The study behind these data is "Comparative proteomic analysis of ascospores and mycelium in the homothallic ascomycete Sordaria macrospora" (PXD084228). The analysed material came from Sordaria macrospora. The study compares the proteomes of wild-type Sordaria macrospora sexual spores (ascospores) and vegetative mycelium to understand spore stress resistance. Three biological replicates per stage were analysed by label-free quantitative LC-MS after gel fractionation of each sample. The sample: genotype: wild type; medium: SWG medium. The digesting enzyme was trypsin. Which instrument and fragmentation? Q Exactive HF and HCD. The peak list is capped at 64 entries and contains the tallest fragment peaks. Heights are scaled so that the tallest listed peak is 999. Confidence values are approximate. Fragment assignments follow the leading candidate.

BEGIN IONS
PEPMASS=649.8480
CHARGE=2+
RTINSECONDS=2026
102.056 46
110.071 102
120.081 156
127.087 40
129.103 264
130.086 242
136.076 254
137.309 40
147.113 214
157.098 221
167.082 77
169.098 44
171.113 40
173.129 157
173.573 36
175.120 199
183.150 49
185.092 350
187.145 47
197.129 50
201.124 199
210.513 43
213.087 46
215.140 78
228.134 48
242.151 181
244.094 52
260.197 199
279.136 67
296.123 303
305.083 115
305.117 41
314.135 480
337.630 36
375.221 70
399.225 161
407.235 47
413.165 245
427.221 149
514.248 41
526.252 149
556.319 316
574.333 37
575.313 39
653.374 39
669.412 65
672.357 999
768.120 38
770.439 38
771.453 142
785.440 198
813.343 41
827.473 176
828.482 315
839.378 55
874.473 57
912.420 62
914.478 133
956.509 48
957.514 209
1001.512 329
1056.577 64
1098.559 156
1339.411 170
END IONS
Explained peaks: Imm-E (102.056), y1-H2O (129.103), y1-NH3 (130.086), y1 (147.113), a2 (173.129), b2 (201.124), y2 (260.197), int. PSE-H2O (296.123), int. PSE (314.135), y3 (375.221), int. PAED (413.165), int. PSEI (427.221), b5 (514.248), int. PAEDL (526.252), y5 (575.313), y6 (672.357), y7 (785.440), y8 (914.478), y9 (1001.512), y10 (1098.559)
Top hit: ISPSEIPAEDLK, probability 99%
Modified residues: none
Calculated monoisotopic mass: 1297.6765 Da
Precursor mass error: +3.8 ppm
Intensity explained: 51%
Protein's organism: Sordaria macrospora
Cleavage: one end was not made by the enzyme
Order not shown by the fragments: I1-S2, A8-E9